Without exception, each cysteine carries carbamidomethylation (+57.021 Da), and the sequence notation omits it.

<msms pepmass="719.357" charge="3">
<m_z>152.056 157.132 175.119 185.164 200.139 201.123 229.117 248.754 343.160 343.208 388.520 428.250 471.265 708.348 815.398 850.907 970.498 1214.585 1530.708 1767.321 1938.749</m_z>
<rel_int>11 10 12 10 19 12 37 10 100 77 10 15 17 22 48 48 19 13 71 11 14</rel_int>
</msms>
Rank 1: LDNLAVDTTNEANDAKQPAR
Assignment confidence: 0.99
Close rivals: none
PTMs: none | Bonds covered: 10 of 19 | Protein: CSD domain-containing protein (cey-4, G5EDV3) | Precursor neutral mass: 2155.049 Da
Assignments:
175.12 → y1
343.21 → y3
471.27 → y4
970.50 → y9
708.35 → y13^2
1530.71 → y14
815.40 → y15^2
850.91 → y16^2
229.12 → b2
343.16 → b3
201.12 → a2
200.14 → internal AK

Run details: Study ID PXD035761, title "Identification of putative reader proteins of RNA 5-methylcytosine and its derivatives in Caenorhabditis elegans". The sample material stems from Caenorhabditis elegans. Sample conditions: material: whole worm lysate, RNA bait pulldown; time: gravid adult; medium: NGM plates with E. coli HB101. enzyme=trypsin. Instrument: Q Exactive. The peak lists were processed by MaxQuant, which moves fragments of known charge to their 1+ m/z.